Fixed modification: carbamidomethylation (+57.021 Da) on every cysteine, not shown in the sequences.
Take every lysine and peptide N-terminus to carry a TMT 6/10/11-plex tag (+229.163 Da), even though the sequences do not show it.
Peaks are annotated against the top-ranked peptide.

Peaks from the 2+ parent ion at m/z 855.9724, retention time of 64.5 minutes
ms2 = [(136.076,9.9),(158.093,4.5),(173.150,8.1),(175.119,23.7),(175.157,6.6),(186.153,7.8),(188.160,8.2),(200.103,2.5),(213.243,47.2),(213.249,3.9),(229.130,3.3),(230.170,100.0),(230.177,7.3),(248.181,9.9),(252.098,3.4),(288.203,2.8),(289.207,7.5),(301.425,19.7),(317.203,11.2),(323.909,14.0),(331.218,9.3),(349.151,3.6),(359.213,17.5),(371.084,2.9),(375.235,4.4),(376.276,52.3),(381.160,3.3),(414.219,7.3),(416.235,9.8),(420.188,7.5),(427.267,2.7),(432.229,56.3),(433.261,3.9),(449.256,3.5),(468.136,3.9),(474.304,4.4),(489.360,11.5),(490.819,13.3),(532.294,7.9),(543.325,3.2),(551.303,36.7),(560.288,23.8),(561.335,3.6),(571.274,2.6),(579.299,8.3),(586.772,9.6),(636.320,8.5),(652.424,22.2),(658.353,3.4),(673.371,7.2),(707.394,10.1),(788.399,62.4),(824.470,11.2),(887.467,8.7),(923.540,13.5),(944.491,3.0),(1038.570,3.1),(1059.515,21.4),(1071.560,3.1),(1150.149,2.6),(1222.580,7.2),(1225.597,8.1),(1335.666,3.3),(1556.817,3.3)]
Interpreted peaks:
376.276	y1 +K
489.360	y2 +I
652.424	y3 +Y
824.470	y5 +GD
923.540	y6 +V
1038.570	y7 +D
317.203	b1 +S
432.229	b2 +D
560.288	b3 +Q
673.371	b4 +L
788.399	b5 +D
887.467	b6 +V
944.491	b7 +G
1059.515	b8 +D
1222.580	b9 +Y
1335.666	b10 +I
414.219	b2-H2O
289.207	a1
532.294	a3
136.076	immonium Y
230.170	cleaved tag
Hits:
  SDQLDVGDYIK | confident
Elemental formula: C70[13C]8H125N15[15N]2O25
Calculated mass: 1709.9242 Da
Precursor error: +3.6 ppm
Backbone bonds with an ion: 10 of 10
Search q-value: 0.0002
Protein match: Glutamate receptor-interacting protein 1 (Grip1, Q925T6)
Location: 92-102

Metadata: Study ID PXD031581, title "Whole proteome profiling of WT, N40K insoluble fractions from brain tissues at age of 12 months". Derived from Mus musculus. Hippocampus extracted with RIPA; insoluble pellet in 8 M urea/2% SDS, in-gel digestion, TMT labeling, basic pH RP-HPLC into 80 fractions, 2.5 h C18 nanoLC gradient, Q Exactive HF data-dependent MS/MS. Experimental condition: run type: fraction series; material: hippocampus; time: 12 months of age; extract: RIPA-insoluble fraction (8 M urea, 2% SDS); tmt mix: wild type and N40K transgenic; fraction: 35. Protease: trypsin. Spectra were recorded on Q Exactive HF using HCD fragmentation.